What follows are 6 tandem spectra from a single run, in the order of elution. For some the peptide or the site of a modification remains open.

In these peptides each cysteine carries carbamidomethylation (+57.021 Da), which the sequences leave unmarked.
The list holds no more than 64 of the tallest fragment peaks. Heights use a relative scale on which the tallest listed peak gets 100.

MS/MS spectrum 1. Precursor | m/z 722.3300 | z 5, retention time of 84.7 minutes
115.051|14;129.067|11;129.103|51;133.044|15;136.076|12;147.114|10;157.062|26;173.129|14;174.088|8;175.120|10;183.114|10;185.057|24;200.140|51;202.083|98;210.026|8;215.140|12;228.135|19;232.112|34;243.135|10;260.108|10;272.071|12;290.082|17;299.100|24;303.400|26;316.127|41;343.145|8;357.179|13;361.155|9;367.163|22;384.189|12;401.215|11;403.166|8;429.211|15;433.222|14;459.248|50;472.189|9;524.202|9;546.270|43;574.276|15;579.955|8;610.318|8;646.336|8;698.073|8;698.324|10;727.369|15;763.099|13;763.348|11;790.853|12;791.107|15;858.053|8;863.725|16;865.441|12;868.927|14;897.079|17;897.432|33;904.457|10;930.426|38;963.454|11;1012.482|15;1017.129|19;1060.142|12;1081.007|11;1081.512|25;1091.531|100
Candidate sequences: {"SNNLECVTVCHMHTEGPGEYAKPEYKDHFR via the M+2 peak": "near certain"}
Taxon: Drosophila melanogaster
Peak assignments: immonium C(cam) (133.044), immonium Y (136.076), a2 (174.088), y1 (175.120), b2-NH3 (185.057), internal-AK (200.140), b2 (202.083), internal-LE-CO (215.140), internal-NL (228.135), internal-CV-CO (232.112), internal-LE (243.135), internal-CV (260.108), internal-EC-H2O (272.071), internal-EC (290.082), b3-NH3 (299.100), b3 (316.127), internal-CVT-H2O (343.145), internal-NLE (357.179), internal-CVT (361.155), a4 (401.215), internal-LEC (403.166), b4 (429.211), y6++ (433.222), y3 (459.248), y8++ (546.270), y4 (574.276), y9++ (610.318), y11++ (727.369), y21+++ (863.725), y6 (865.441), y14++ (868.927), y15++ (897.432), y23+++ (930.426), y24+++ (963.454), y17++ (1012.482), y18++ (1081.007), y18++ isotope (1081.512), y8 (1091.531)

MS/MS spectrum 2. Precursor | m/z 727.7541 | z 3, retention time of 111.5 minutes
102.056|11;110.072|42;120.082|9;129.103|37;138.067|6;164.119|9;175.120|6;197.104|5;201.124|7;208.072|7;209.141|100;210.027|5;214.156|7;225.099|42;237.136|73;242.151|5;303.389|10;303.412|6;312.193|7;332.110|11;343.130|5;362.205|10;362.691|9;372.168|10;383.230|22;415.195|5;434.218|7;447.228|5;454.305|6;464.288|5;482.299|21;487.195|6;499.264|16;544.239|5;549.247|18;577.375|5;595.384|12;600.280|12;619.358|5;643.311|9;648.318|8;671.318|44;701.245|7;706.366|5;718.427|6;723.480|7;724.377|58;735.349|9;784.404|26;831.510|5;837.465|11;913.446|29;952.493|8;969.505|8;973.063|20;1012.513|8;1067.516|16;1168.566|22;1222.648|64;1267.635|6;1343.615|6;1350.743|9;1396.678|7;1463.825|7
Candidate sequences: {"HVPTLAVLKPGVVQVVEND(-h2o)GK": "long shot"}
Peak assignments: immonium E (102.056), immonium H (110.072), y1-H2O (129.103), a2 (209.141), b2 (237.136), internal-PTL (312.193), internal-PTLA (383.230), y4 (415.195), internal-PTLAV (482.299), y5 (544.239), internal-PTLAVL (595.384), b6 (619.358), y6 (643.311), b7 (718.427), b8 (831.510), y9 (969.505), y19++ (973.063), y12 (1222.648), y13 (1350.743), y14 (1463.825)

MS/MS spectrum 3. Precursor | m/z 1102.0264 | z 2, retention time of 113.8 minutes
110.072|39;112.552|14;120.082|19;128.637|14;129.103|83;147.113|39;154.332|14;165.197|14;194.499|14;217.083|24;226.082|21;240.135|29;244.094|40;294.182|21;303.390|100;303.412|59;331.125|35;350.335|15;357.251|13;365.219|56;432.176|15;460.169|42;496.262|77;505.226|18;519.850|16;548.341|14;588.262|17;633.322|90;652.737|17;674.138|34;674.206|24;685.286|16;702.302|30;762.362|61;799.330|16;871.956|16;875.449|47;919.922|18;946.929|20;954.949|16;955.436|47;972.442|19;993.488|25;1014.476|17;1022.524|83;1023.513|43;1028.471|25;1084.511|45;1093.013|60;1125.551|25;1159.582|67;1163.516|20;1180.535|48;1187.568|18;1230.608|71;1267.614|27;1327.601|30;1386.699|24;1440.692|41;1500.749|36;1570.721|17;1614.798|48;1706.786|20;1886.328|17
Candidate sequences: {"SENEKNNGVAHFLEHMAFK via the M+1 peak": "near certain"}
Taxon: Drosophila melanogaster
Peak assignments: immonium H (110.072), immonium F (120.082), y1-H2O (129.103), y1 (147.113), b2 (217.083), internal-EN-H2O (226.082), internal-EN (244.094), y2 (294.182), b3 (331.125), y3 (365.219), a4 (432.176), b4 (460.169), y4 (496.262), b5 (588.262), y5 (633.322), b6-NH3 (685.286), b6 (702.302), y6 (762.362), b7-NH3 (799.330), y15++ (871.956), y7 (875.449), b17++ (954.949), b9 (972.442), y17++ (993.488), y8 (1022.524), b18++ (1028.471), precursor-NH3++ (1093.013), y9 (1159.582), b11-NH3 (1163.516), b11 (1180.535), y10 (1230.608), b12 (1327.601), y12 (1386.699), b13 (1440.692), y13 (1500.749), y14 (1614.798), b15 (1706.786)

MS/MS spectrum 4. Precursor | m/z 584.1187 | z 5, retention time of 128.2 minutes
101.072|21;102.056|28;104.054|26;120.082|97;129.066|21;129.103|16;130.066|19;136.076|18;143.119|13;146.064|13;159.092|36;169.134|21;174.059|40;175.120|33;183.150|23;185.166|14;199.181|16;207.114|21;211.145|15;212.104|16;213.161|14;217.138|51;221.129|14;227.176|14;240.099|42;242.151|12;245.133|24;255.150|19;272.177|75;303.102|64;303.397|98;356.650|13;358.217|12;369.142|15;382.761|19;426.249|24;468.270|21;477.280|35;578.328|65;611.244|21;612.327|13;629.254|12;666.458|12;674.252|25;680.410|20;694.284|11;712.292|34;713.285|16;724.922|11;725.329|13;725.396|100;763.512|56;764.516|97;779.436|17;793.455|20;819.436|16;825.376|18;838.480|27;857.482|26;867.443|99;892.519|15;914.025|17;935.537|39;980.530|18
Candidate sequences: {"QQEQDTLLMIQHRPLFPIFTSSKR via the M+3 peak": "very likely"}
Taxon: Drosophila melanogaster
Peak assignments: a1 (101.072), immonium E (102.056), immonium M (104.054), immonium F (120.082), y1 (175.120), b2-NH3 (240.099), internal-LLM (358.217), b3-NH3 (369.142), y8++ (468.270), y4 (477.280), y5 (578.328), b5-H2O (611.244), b5 (629.254), b6-H2O (712.292), y12++ (724.922), y6 (725.396), y13++ (793.455), b7-H2O (825.376), y7 (838.480), y14++ (857.482), y15++ (914.025), y8 (935.537)

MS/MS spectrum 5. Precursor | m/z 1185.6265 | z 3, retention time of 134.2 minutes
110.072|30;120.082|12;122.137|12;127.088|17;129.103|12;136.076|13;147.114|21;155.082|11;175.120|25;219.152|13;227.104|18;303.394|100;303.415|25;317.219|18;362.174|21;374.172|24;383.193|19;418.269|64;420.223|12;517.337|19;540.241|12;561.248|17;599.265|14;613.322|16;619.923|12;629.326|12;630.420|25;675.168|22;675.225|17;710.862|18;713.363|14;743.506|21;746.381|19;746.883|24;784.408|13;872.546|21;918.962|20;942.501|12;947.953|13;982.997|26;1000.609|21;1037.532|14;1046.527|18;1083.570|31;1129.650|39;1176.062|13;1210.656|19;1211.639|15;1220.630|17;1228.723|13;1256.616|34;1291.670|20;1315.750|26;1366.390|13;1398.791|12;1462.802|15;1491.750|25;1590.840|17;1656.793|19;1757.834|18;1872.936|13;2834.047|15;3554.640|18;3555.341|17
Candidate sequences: {"GPIDTDKTAAIHAEAPEFVQM(ox)SVEQEILVTGIK via the M+1 peak": "very likely"}
Taxon: Drosophila melanogaster
Peak assignments: immonium H (110.072), immonium F (120.082), a2 (127.088), y1-H2O (129.103), y1 (147.114), b2 (155.082), internal-PE (227.104), y3 (317.219), internal-PEF (374.172), b4 (383.193), y4 (418.269), y5 (517.337), b6 (599.265), y6 (630.420), b14++ (710.862), y7 (743.506), b15++ (746.381), b15++ isotope (746.883), y8 (872.546), y9 (1000.609), b20-H2O++ (1037.532), b20++ (1046.527), b11 (1083.570), y10 (1129.650), b12 (1220.630), y11 (1228.723), b13 (1291.670), y12 (1315.750), y13-CH4SO (1398.791), y13 (1462.802), b15 (1491.750), y14 (1590.840)

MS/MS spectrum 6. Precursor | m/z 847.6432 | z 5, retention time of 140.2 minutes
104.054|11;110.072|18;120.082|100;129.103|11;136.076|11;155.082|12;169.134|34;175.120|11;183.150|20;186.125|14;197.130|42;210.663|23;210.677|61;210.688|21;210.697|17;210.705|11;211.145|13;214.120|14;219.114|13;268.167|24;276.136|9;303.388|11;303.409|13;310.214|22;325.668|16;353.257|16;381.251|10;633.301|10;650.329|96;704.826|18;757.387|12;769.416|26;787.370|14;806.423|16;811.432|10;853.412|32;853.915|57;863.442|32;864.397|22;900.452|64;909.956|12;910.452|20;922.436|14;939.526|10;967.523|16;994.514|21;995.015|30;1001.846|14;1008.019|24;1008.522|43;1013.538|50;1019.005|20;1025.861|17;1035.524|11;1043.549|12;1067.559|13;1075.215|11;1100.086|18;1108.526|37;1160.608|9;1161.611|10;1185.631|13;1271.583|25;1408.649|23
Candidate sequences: {"LPGISETAMIFAGVDVTREPIPVLPTVHYNMGGVPTNYR with a sodium ion in place of a proton (+21.982 Da) (unlocalised)": "toss-up"}
Peak assignments: immonium M (104.054), immonium H (110.072), immonium F (120.082), immonium Y (136.076), internal-PG (155.082), internal-PV-CO (169.134), y1 (175.120), a2 (183.150), internal-PV (197.130), b2 (211.145), internal-GGV (214.120), internal-FA (219.114), b3 (268.167), internal-FAG (276.136), internal-IPV (310.214), y5++ (325.668), a4 (353.257), b4 (381.251), y5-NH3 (633.301), y5 (650.329), y12++ (704.826), b8 (769.416), y7 (806.423), y15++ (853.412), y15++ isotope (853.915), y8 (863.442), b9 (900.452), y16++ (909.956), y16++ isotope (910.452), y27+++ (1001.846), y18++ (1008.019), y18++ isotope (1008.522), b10 (1013.538), y10 (1108.526), b11 (1160.608), b11 isotope (1161.611), y11 (1271.583), y12 (1408.649)

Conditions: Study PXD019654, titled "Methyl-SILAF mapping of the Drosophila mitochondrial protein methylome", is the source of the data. The sample was prepared from Drosophila melanogaster. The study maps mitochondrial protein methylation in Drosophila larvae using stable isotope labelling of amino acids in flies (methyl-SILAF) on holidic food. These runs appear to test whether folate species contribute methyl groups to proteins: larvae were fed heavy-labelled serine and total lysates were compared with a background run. Proteins were proteolysed with trypsin. Fragmentation method: HCD.